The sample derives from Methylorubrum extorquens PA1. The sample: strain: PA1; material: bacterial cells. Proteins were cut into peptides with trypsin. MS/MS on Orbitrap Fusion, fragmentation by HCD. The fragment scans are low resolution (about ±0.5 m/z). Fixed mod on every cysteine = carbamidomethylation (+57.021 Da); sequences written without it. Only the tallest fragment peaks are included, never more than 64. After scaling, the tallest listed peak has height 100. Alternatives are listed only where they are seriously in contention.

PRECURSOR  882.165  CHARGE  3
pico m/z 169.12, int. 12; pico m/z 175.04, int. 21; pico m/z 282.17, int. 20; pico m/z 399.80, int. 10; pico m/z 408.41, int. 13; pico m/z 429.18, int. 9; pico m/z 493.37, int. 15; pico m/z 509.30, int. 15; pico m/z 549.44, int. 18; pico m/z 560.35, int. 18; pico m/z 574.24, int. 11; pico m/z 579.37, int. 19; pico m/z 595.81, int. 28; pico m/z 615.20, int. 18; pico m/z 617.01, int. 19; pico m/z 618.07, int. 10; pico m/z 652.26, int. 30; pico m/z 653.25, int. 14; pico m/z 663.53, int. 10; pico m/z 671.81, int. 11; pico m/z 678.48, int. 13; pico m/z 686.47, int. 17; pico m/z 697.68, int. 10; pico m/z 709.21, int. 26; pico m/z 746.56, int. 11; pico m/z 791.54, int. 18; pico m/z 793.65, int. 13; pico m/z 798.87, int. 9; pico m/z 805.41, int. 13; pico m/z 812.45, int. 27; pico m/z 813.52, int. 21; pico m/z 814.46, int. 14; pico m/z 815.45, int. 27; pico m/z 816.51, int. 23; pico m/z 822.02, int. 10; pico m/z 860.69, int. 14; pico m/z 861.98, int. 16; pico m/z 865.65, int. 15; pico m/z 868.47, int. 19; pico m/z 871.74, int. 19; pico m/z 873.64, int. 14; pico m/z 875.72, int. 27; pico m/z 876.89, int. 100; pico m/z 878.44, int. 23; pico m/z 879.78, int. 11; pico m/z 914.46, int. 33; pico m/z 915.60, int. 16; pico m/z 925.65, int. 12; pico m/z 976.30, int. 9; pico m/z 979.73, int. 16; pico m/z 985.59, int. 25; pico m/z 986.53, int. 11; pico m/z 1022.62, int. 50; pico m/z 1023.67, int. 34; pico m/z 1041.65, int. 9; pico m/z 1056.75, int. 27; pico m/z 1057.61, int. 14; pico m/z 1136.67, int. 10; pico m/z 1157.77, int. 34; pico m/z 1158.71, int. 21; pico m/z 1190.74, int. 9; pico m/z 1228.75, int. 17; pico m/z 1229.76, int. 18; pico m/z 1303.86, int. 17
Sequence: [Carbamyl]-MVGPDRIPIPALLATAAVHNYLIR (confidence 55%)
Measured neutral mass: 2643.473 Da
Peaks accounted for:
pico m/z 169.12, int. 12 <?>; pico m/z 175.04, int. 21 <b1>; pico m/z 282.17, int. 20 <?>; pico m/z 399.80, int. 10 <?>; pico m/z 408.41, int. 13 <y6++>; pico m/z 429.18, int. 9 <?>; pico m/z 493.37, int. 15 <y8++>; pico m/z 509.30, int. 15 <?>; pico m/z 549.44, int. 18 <?>; pico m/z 560.35, int. 18 <b10++>; pico m/z 574.24, int. 11 <?>; pico m/z 579.37, int. 19 <y10++ or y16+++>; pico m/z 595.81, int. 28 <b11++>; pico m/z 615.20, int. 18 <?>; pico m/z 617.01, int. 19 <?>; pico m/z 618.07, int. 10 <?>; pico m/z 652.26, int. 30 <?>; pico m/z 653.25, int. 14 <?>; pico m/z 663.53, int. 10 <?>; pico m/z 671.81, int. 11 <?>; pico m/z 678.48, int. 13 <y5>; pico m/z 686.47, int. 17 <?>; pico m/z 697.68, int. 10 <?>; pico m/z 709.21, int. 26 <b13++>; pico m/z 746.56, int. 11 <?>; pico m/z 791.54, int. 18 <?>; pico m/z 793.65, int. 13 <?>; pico m/z 798.87, int. 9 <?>; pico m/z 805.41, int. 13 <?>; pico m/z 812.45, int. 27 <b7>; pico m/z 813.52, int. 21 <?>; pico m/z 814.46, int. 14 <?>; pico m/z 815.45, int. 27 <y6>; pico m/z 816.51, int. 23 <?>; pico m/z 822.02, int. 10 <?>; pico m/z 860.69, int. 14 <?>; pico m/z 861.98, int. 16 <?>; pico m/z 865.65, int. 15 <?>; pico m/z 868.47, int. 19 <y16++>; pico m/z 871.74, int. 19 <?>; pico m/z 873.64, int. 14 <?>; pico m/z 875.72, int. 27 <?>; pico m/z 876.89, int. 100 <?>; pico m/z 878.44, int. 23 <?>; pico m/z 879.78, int. 11 <?>; pico m/z 914.46, int. 33 <y7>; pico m/z 915.60, int. 16 <?>; pico m/z 925.65, int. 12 <?>; pico m/z 976.30, int. 9 <?>; pico m/z 979.73, int. 16 <?>; pico m/z 985.59, int. 25 <y8>; pico m/z 986.53, int. 11 <y8 isotope>; pico m/z 1022.62, int. 50 <b9>; pico m/z 1023.67, int. 34 <b9 isotope>; pico m/z 1041.65, int. 9 <?>; pico m/z 1056.75, int. 27 <y9>; pico m/z 1057.61, int. 14 <y9 isotope>; pico m/z 1136.67, int. 10 <?>; pico m/z 1157.77, int. 34 <y10 or y21++>; pico m/z 1158.71, int. 21 <?>; pico m/z 1190.74, int. 9 <b11>; pico m/z 1228.75, int. 17 <y11>; pico m/z 1229.76, int. 18 <?>; pico m/z 1303.86, int. 17 <b12>